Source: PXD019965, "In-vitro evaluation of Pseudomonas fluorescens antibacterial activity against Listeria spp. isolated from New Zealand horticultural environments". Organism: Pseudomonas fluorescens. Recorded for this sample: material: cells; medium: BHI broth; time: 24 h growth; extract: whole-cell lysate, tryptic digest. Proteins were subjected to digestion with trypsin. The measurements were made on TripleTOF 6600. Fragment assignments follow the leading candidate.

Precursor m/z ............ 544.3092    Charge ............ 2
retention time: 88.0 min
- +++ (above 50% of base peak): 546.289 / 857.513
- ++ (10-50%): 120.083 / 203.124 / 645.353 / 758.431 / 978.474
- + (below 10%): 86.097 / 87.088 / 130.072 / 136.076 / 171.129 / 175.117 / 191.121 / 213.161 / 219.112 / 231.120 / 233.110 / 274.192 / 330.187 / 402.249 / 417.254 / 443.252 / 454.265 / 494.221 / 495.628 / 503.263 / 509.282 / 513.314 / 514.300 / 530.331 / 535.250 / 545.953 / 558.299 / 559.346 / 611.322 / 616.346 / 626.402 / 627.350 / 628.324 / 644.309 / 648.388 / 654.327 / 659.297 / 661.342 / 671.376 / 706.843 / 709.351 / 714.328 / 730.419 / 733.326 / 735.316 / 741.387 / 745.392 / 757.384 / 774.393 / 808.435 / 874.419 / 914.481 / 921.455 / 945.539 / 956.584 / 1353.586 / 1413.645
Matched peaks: 175.117 = y(1); 417.254 = y(3); 530.331 = y(4); 645.353 = y(5); 758.431 = y(6); 857.513 = y(7); 956.584 = y(8); 231.120 = b(2); 330.187 = b(3); 558.299 = b(5); 671.376 = b(6); 513.314 = y(4)-NH3; 627.350 = y(5)-H2O; 628.324 = y(5)-NH3; 203.124 = a(2); 213.161 = int VL; 86.097 = imm. L/I
Top hit: MVVLDILER
Estimated probability: 99%
Modified residues: none | Molecular formula: C48H86N12O14S | Calculated monoisotopic mass: 1086.6107 Da | Precursor mass error: -6.3 ppm | Explained intensity: 51% | Measured neutral mass: 1086.604 Da